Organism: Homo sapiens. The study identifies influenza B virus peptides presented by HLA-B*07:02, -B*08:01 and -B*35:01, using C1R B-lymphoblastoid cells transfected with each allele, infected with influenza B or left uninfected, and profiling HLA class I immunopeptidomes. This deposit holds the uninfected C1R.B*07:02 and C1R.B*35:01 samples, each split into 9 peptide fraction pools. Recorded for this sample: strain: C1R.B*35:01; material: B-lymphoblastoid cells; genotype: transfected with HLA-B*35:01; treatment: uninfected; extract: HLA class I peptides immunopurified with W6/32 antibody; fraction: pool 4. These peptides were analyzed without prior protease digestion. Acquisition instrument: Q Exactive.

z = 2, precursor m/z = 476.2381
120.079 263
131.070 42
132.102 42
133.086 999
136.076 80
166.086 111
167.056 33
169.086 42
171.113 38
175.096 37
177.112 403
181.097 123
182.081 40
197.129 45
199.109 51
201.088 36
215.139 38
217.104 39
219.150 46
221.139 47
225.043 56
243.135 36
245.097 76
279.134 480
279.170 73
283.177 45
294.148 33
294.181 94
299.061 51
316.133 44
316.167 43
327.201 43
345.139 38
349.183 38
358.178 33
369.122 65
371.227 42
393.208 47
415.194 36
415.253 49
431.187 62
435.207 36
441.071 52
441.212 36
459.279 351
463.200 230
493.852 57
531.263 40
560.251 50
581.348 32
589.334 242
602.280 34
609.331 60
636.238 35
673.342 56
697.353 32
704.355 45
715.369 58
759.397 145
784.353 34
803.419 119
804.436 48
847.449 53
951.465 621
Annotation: 182.08: y1 +Y, 279.13: y2 +P, 804.44: y7, 245.10: b2 +M(ox)P, 316.13: b3 +A, 463.20: b4 +F, 560.25: b5 +P, 673.34: b6 +L, 181.10: b2-CH4SO, 217.10: a2, 435.21: a4, 951.47: precursor, 316.17: int. PAF, 120.08: F immonium, 136.08: Y immonium
Putative peptide: M(ox)PAFPLPY [very high]
Formula: C47H66N8O11S | Precursor mass error: +4.7 ppm | Share of listed intensity explained: 34% | Source protein: Hepatocyte growth factor-regulated tyrosine kinase substrate (HGS, O14964) | Location: 560-567 | Observed mass: 950.462 Da | Stretches of unproven order: none